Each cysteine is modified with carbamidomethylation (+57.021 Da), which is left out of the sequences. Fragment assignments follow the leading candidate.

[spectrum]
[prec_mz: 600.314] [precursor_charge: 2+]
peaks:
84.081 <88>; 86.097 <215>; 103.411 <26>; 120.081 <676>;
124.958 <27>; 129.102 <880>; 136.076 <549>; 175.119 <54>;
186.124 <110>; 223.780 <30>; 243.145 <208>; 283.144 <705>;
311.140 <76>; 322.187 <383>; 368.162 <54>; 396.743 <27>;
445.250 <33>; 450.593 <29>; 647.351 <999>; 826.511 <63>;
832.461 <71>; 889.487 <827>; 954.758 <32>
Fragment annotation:
* 175.119 = y1
* 322.187 = y2
* 647.351 = y5
* 832.461 = y7
* 889.487 = y8
* 445.250 = y8^2
* 311.140 = b2
* 368.162 = b3
* 283.144 = a2
* 186.124 = int GK
* 243.145 = int GGK
* 84.081 = immonium K-NH3
* 120.081 = immonium F
* 136.076 = immonium Y
What it could be:
1) FYGGKPVEFR (0.99)
Chemical formula: C58H82N14O14; Theoretical neutral mass: 1198.6135 Da; Share of listed intensity explained: 78%; Cleavages seen: 5 of 9; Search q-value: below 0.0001; From protein: Aminotransferase (NVIE_027470, A0A060HKI3); Protein positions: 134-143; Stretches of unproven order: F1-Y2, G4-K5, P6-E8

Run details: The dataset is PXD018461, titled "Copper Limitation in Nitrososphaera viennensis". Species: Nitrososphaera viennensis EN76. Experimental condition: strain: EN76; material: cells; treatment: copper limitation (TETA chelator); time: 13 days; extract: TRIzol protein extract. The enzyme used for digestion was trypsin. Spectra from Q Exactive Plus. The software merged each recognised isotope cluster into one peak at charge 1.